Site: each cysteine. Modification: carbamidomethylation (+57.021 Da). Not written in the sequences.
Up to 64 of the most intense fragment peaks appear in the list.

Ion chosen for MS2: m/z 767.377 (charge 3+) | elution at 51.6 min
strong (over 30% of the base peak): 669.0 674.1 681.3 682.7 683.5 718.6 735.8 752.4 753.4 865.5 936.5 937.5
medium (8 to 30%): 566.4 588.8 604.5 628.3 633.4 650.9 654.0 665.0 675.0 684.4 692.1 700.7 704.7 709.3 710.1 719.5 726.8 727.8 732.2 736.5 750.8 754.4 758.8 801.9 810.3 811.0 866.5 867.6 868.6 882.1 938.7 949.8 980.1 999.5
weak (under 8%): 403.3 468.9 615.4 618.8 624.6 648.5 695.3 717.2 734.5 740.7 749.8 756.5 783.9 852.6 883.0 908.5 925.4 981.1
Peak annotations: [(752.4, "y6"), (936.5, "y8"), (718.6, "b14²⁺"), (865.5, "y7"), (682.7, "b13²⁺"), (681.3, "y5"), (937.5, "y8+i"), (753.4, "y6+i"), (866.5, "y7+i"), (633.4, "b12²⁺"), (566.4, "y4"), (949.8, "b18²⁺"), (403.3, "y3"), (468.9, "y8²⁺"), (908.5, "b8")]
Candidates, best first:
* FASTREESGDQGVALADYVER [0.99]
Chemical formula: C97H150N28O37 | Intensity explained: 46% | Bonds covered: 8 of 20 | Measured neutral mass: 2299.109 Da

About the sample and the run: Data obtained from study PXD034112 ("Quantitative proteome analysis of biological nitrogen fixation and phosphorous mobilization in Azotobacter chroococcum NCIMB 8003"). Sample conditions: organism: Azotobacter chroococcum; strain: NCIMB 8003; material: cells. Cleavage enzyme: trypsin. Mass spectrometer Orbitrap Fusion, fragmentation CID. The fragment scans are low resolution (about ±0.5 m/z).